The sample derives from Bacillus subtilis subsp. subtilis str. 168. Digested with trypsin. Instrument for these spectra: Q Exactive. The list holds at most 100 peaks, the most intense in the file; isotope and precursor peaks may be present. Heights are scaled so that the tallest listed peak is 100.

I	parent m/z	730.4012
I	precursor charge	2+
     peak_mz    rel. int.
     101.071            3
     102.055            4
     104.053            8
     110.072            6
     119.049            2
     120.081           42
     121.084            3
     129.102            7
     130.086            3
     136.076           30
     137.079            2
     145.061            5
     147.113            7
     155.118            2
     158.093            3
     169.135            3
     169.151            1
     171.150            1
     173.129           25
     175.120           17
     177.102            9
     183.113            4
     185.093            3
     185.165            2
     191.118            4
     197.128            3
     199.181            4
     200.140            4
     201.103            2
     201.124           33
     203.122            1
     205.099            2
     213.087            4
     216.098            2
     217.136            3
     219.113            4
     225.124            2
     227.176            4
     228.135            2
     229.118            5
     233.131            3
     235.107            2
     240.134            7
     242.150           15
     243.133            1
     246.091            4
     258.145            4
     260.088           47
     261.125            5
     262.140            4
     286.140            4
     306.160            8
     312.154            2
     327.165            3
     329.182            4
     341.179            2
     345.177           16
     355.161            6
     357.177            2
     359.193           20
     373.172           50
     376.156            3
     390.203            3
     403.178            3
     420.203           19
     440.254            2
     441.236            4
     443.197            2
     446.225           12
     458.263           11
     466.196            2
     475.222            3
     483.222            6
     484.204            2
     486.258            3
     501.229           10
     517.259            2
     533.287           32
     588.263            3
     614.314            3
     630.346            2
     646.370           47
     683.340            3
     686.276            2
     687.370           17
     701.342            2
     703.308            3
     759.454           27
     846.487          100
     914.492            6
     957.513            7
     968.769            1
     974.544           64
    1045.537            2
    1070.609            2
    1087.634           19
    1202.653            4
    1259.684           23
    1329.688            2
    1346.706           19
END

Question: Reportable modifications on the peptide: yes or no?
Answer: No, none to report.

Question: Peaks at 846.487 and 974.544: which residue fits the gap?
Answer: Observed difference: 128.057. Matching residue: glutamine (Q). Residue mass: 128.059.

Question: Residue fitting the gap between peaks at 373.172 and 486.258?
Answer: Gap of 113.086 observed, consistent with residue mass 113.084 for leucine or isoleucine (L/I).

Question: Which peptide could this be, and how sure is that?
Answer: ISGDLQSIILNMR (confident, 99%)

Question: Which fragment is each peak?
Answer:
| m/z | ion |
|---|---|
| 846.49 | y7 |
| 974.54 | y8 |
| 373.17 | b4 |
| 260.09 | int. SGD |
| 646.37 | y5 |
| 201.12 | b2 |
| 533.29 | y4 |
| 759.45 | y6 |
| 173.13 | a2 |
| 1259.68 | y11 |
| 1087.63 | y9 |
| 1346.71 | y12 |
| 420.20 | y3 |
| 175.12 | y1 |
| 345.18 | a4 |
| 242.15 | int. LQ |
| 458.26 | a5 |
| 306.16 | y2 |
| 104.05 | imm M |
| 957.51 | y8-17 |
| 240.13 | b3-18 |
| 355.16 | b4-18 |
| 145.06 | int. SG |
| 229.12 | int. DL |
| 329.18 | int. LQS |
| 199.18 | int. II-28 |
| 200.14 | int. LN-28 |
| 286.14 | int. GDL |
| 183.11 | b2-18 |
| 258.15 | b3 |
| 1202.65 | y10 |
| 227.18 | int. II |
| 246.09 | int. NM |
| 101.07 | imm Q |
| 403.18 | y3-17 |
| 158.09 | y1-17 |
| 683.34 | b7-18 |
| 614.31 | b6 |
| 486.26 | b5 |
| 1329.69 | y12-17 |
| 228.14 | int. LN |
| 357.18 | int. DLQ |
| 701.34 | b7 |
| 216.10 | int. QS |
| 630.35 | y11^2+ |
| 1070.61 | y9-17 |

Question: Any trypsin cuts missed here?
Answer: None.

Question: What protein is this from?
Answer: Chemotaxis protein CheA (cheA, P29072), residues 341 to 353.

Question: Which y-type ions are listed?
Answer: y1, y2, y3, y4, y5, y6, y7, y8, y9, y10, y11 and y12.

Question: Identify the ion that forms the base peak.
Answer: m/z 846.487 = y7; the last 7 residues (SIILNMR), charge 1+.